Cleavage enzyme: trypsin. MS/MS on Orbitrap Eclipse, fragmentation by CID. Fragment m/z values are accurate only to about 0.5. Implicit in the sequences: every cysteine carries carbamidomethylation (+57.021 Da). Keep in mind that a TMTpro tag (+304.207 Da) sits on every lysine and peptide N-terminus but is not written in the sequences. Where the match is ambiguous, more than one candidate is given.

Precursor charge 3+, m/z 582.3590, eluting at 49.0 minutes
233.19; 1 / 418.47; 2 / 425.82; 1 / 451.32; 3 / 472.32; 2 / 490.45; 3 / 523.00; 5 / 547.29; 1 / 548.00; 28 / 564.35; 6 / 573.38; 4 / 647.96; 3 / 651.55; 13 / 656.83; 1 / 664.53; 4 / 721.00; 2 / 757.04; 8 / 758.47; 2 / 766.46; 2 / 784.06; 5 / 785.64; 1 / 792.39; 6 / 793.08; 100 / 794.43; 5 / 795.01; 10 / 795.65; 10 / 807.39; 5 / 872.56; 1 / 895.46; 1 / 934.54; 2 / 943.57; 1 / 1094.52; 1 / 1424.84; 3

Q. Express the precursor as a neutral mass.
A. Result 1744.055 Da; calc: (m/z − 1.00728) × 3.

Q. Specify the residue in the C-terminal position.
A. Lysine, K.

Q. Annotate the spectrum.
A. 451.32 [y1], 651.55 [y3], 766.46 [y4], 895.46 [y5], 664.53 [y6++], 418.47 [b1], 490.45 [b3++], 548.00 [b4++], 647.96 [b6++]

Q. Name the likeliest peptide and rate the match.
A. LKEDAEK
Assignment confidence: fairly confident
Not ruled out: n/a